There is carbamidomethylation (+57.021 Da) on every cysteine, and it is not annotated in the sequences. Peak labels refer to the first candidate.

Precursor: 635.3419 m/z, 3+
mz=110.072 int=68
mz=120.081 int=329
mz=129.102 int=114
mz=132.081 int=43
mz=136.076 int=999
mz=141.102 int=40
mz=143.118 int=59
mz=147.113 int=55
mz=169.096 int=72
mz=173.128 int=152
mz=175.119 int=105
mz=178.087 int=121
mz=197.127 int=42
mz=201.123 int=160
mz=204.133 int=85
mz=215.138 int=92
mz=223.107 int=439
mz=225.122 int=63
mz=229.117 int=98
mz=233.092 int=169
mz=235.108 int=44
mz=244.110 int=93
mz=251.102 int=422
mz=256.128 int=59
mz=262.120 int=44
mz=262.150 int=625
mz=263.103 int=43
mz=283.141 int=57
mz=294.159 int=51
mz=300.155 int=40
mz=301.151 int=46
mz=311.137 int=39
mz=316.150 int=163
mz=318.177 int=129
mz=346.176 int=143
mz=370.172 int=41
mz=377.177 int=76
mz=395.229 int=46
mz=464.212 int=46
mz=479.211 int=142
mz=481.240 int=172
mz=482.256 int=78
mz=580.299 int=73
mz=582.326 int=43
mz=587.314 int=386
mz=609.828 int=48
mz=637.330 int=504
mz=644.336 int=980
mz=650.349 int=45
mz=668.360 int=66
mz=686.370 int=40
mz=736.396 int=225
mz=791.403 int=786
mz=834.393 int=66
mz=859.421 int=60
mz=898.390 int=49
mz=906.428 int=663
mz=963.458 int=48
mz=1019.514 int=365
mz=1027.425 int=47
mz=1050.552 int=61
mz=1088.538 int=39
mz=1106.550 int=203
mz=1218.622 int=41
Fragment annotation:
y(1): 147.11
y(2): 204.13
y(3): 318.18
y(4): 481.24
y(5): 580.30
y(6): 637.33
y(7): 736.40
y(11): 1050.55
y(13) 2+: 609.83
b(3): 300.16
b(7): 686.37
y(1)-H2O: 129.10
y(3)-NH3: 301.15
y(4)-NH3: 464.21
y(14)-H2O 2+: 650.35
b(2)-H2O: 225.12
b(4)-H2O: 395.23
b(5)-H2O: 482.26
b(7)-H2O: 668.36
a(2): 215.14
int. PAS: 256.13
int. PASGG: 370.17
Imm-Y: 136.08
Rank 1: ELGLSSVPASGGLVGVYNGK
Est. probability: 99%
Molecular formula: C84H138N22O28
Backbone bonds with an ion: 10 of 19
From protein: Prenylcysteine oxidase 1 (Pcyox1, Q9CQF9)
Organism: Mus musculus
Residues whose order the peaks leave open: E1-G3, L4-V7, P8-A9, S10-L13

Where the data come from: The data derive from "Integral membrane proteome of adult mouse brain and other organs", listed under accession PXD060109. Species: Mus musculus. Sample details: genotype: wild type; material: forebrain; extract: integral membrane fraction (carbonate-extracted); time: adult. The enzyme used for digestion was trypsin.